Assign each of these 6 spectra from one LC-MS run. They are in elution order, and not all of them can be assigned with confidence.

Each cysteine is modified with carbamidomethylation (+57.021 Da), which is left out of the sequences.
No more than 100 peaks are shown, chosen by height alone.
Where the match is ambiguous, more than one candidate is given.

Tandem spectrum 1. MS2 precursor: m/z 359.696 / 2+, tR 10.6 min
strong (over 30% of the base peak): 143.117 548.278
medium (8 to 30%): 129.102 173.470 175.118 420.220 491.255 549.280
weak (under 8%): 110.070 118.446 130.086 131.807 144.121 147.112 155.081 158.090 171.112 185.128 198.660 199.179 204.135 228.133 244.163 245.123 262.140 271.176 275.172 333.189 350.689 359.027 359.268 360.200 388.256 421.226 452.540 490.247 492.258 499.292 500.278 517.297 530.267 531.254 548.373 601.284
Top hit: GLGASASR
How sure: confident, 99%
Not ruled out: none
Bond coverage: 5 of 7; Measured neutral mass: 717.377 Da
Fragment assignments: 143.117 a2, 144.121 a2 13C, 158.090 y1-NH3, 171.112 b2, 175.118 y1, 228.133 b3, 245.123 y2-NH3, 333.189 y3, 350.689 precursor-H2O(2+), 420.220 y4, 421.226 y4 13C, 491.255 y5, 492.258 y5 13C, 530.267 y6-H2O, 531.254 y6-NH3, 548.278 y6, 549.280 y6 13C

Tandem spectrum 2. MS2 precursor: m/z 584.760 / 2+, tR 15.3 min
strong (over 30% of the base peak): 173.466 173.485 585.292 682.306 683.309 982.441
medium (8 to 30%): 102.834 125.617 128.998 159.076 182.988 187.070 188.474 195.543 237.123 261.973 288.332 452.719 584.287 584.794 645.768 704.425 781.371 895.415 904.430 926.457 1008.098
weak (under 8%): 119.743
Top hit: GESNVGEEGYK
How sure: probable, 90%
Not ruled out: none
Bond coverage: 4 of 10; From protein: anthranilate synthase (trp3, B6K2N8); Taxon: Schizosaccharomyces japonicus; Measured neutral mass: 1167.505 Da
Fragment assignments: 159.076 a2, 187.070 b2, 682.306 y6, 683.309 y6 13C, 781.371 y7, 895.415 y8, 982.441 y9

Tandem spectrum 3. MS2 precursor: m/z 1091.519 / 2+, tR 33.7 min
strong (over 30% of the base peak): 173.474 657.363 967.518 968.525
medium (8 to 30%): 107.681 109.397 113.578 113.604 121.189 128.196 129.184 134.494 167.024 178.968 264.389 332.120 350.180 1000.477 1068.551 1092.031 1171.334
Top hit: NYVDYSTAEATPAAAPAAAEAK
How sure: possible, 60%
Not ruled out: none
Measured neutral mass: 2181.023 Da
Fragment assignments: 657.363 y7, 967.518 y11, 968.525 y11 13C, 1068.551 y12

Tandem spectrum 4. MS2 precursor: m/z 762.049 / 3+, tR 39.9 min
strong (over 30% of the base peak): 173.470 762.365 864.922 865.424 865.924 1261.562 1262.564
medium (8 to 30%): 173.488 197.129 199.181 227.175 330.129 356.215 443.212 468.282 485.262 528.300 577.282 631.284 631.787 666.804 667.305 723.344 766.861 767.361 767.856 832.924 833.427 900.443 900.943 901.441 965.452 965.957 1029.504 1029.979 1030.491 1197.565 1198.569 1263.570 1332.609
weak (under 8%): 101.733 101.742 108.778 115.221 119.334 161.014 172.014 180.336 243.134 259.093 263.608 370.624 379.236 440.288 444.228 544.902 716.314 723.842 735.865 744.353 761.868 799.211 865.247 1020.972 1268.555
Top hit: IIEEAPVSIAPAETFHQM(+15.99)ER
How sure: probable, 90%
Not ruled out: none
Bond coverage: 9 of 19; From protein: Acetyl-CoA/biotin carboxylase (cut6, B6K3W9); Taxon: Schizosaccharomyces japonicus; Measured neutral mass: 2283.125 Da
Fragment assignments: 197.129 int PV, 199.181 a2, 227.175 b2, 243.134 int IE, 259.093 int EE, 330.129 int EEA, 356.215 b3, 443.212 int IEEA, 468.282 int PVSIA, 485.262 b4, 631.284 y10(2+), 631.787 y10(2+) 13C, 666.804 y11(2+), 667.305 y11(2+) 13C, 716.314 y5, 723.344 y12(2+), 723.842 y12(2+) 13C, 766.861 y13(2+), 767.361 y13(2+) 13C, 767.856 y13(2+) 13C2, 832.924 y15-CH4SO(2+), 833.427 y15-CH4SO(2+) 13C, 864.922 y15(2+), 865.424 y15(2+) 13C, 865.924 y15(2+) 13C2, 900.443 y16(2+), 900.943 y16(2+) 13C, 901.441 y16(2+) 13C2, 1020.972 y18-NH3(2+), 1197.565 y10-CH4SO, 1198.569 y10-CH4SO 13C, 1261.562 y10, 1262.564 y10 13C, 1263.570 y10 13C2, 1332.609 y11

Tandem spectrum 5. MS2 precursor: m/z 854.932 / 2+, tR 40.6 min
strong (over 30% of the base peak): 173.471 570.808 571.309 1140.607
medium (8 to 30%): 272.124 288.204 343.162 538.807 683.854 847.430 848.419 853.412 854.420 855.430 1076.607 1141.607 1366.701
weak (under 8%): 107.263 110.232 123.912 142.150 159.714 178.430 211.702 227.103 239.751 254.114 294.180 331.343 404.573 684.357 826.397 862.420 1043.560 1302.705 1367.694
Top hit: EAAAPEPPVPSM(+15.99)IDLR
How sure: probable, 90%
Not ruled out: none
Bond coverage: 6 of 15; From protein: Cofactor for methionyl-and glutamyl-tRNA synthetase (asc1, B6K1Z9); Taxon: Schizosaccharomyces japonicus; Measured neutral mass: 1707.849 Da
Fragment assignments: 227.103 int PE, 254.114 b3-H2O, 272.124 b3, 288.204 y2, 294.180 int PPV, 343.162 b4, 538.807 y10-CH4SO(2+), 570.808 y10(2+), 571.309 y10(2+) 13C, 683.854 y12(2+), 684.357 y12(2+) 13C, 847.430 y7, 862.420 b9, 1043.560 y9, 1076.607 y10-CH4SO, 1140.607 y10, 1141.607 y10 13C, 1302.705 y12-CH4SO, 1366.701 y12, 1367.694 y12 13C

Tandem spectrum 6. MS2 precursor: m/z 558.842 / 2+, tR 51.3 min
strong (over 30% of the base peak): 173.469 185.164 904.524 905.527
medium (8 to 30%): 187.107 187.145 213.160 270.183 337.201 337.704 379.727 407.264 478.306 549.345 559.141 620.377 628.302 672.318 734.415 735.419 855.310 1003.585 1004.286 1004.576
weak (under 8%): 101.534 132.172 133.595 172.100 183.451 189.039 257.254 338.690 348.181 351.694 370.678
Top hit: IVGLNAAAFLK
How sure: confident, 99%
Not ruled out: none
Bond coverage: 8 of 10; From protein: rRNA 2'-O-methyltransferase fibrillarin (fib1, B6JX17); Taxon: Schizosaccharomyces japonicus; Measured neutral mass: 1115.669 Da
Fragment assignments: 185.164 a2, 213.160 b2, 270.183 b3, 407.264 y3, 478.306 y4, 549.345 y5, 620.377 y6, 734.415 y7, 735.419 y7 13C, 904.524 y9, 905.527 y9 13C, 1003.585 y10

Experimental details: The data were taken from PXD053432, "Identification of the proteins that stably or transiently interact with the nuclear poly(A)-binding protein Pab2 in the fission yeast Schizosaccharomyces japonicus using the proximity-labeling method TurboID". The sample was obtained from Schizosaccharomyces japonicus. The study asks which proteins stably or transiently associate with the nuclear poly(A)-binding protein Pab2 in fission yeast Schizosaccharomyces japonicus, as part of work on Pab2's role in centromeric heterochromatin. Biotinylated proteins from a strain expressing Pab2-TurboID were compared with those from the untagged parental strain. Sample conditions: material: vegetative cells; genotype: parental strain (untagged); treatment: no bait (parental control); extract: streptavidin enrichment of biotinylated proteins. The digestion used trypsin. Mass spectrometer: Orbitrap Fusion. Fragmentation method: HCD.